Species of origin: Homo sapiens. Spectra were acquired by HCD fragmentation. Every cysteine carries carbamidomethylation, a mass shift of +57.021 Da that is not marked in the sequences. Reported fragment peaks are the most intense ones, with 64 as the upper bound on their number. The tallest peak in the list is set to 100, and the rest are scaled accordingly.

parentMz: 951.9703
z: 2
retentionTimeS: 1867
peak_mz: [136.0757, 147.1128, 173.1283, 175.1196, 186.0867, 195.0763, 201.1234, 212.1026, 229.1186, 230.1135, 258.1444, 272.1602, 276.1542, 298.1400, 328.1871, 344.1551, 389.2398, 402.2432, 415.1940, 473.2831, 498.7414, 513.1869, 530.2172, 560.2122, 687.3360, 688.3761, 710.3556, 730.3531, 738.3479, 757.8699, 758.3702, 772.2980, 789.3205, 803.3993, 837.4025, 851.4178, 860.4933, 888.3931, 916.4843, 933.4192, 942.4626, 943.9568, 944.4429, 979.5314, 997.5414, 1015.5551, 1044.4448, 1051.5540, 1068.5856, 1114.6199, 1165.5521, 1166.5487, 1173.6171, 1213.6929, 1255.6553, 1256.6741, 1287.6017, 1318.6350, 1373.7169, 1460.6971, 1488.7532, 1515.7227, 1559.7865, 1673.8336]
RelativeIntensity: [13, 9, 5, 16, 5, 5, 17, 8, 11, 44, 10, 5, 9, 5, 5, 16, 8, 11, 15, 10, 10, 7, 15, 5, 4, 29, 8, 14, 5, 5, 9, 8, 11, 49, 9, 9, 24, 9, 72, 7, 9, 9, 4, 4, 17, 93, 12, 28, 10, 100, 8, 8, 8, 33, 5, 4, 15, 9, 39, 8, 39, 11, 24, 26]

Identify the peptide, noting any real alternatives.
TQNADCVVVLDNTALNR
Match confidence: confident

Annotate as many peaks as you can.
175.1196 is y1 | 186.0867 is internal NA | 201.1234 is internal LD-CO | 212.1026 is b2-H2O | 229.1186 is internal LD | 230.1135 is b2 | 328.1871 is internal VLD | 344.1551 is b3 | 402.2432 is y3 | 415.1940 is b4 | 473.2831 is y4 | 513.1869 is b5-NH3 | 530.2172 is b5 | 688.3761 is y6 | 772.2980 is b7-NH3 | 789.3205 is b7 | 803.3993 is y7 | 888.3931 is b8 | 916.4843 is y8 | 997.5414 is y9-H2O | 1015.5551 is y9 | 1114.6199 is y10 | 1213.6929 is y11 | 1373.7169 is y12 | 1488.7532 is y13 | 1559.7865 is y14 | 1673.8336 is y15

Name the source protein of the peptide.
Tubulin gamma-2 chain (TUBG2, Q9NRH3), residues 196 to 212 (not unique: other genes encoding it, 1).

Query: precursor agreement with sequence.
The deviation from the calculated m/z of 951.9705 is -0.3 ppm.